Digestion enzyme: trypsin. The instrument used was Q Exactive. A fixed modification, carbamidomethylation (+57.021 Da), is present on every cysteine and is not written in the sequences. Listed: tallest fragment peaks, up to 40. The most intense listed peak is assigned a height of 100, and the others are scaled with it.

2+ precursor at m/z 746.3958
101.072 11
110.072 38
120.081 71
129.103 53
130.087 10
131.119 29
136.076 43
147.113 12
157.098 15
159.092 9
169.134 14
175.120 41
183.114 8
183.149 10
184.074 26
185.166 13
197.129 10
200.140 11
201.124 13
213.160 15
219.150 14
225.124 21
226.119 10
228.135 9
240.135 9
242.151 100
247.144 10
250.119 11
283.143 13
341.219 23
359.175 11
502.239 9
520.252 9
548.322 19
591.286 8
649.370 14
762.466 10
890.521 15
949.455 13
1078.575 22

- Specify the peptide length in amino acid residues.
  Number of residues: 14.

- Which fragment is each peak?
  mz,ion
175.120,y1
548.322,y4
649.370,y5
890.521,y7
1078.575,y9
157.098,b2
283.143,b4-H2O
129.103,a2
101.072,immonium Q
136.076,immonium Y

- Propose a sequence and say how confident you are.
  GVGSLGMQLTPLYR - good, 90%

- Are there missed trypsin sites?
  Missed sites: 0.

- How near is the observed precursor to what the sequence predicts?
  Calculated m/z: 746.4030; error: -9.7 ppm.

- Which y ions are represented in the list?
  y1, y4, y5, y7 and y9.